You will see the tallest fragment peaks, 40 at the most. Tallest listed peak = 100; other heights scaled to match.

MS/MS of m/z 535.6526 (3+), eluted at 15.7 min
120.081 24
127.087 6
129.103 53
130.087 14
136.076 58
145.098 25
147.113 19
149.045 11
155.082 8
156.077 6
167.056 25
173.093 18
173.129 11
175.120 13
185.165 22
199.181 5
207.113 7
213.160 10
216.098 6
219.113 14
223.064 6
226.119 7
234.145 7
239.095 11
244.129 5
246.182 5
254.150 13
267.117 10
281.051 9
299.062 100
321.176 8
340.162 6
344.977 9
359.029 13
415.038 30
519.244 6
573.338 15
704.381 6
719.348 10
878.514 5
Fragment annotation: 147.113: y1; 246.182: y2; 878.514: y8; 173.093: b2; 129.103: y1-H2O; 130.087: y1-NH3; 155.082: b2-H2O; 254.150: b3-H2O; 145.098: a2; 136.076: imm Y
Likeliest peptide: ATVIVDKNGKVAYVK
Certainty: 0.90
Modified residues: none
Monoisotopic mass: 1603.9297 Da
Intensity explained: 34%
Cleavages seen: 4 of 14
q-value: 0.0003
Measured neutral mass: 1603.936 Da
Residues whose order the peaks leave open: A1-T2, V3-K7, N8-Y13

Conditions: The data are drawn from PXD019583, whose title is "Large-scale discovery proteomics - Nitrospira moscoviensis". Sample organism: Nitrospira moscoviensis. Conditions of this sample: strain: M-1; genome: NZ_CP011801.1; material: cells; medium: NOB mineral salts medium with nitrite; setting: membrane bioreactor, steady state; extract: membrane protein fraction (DDM solubilised). Enzyme used for proteolysis: trypsin. Note that the instrument was Q Exactive.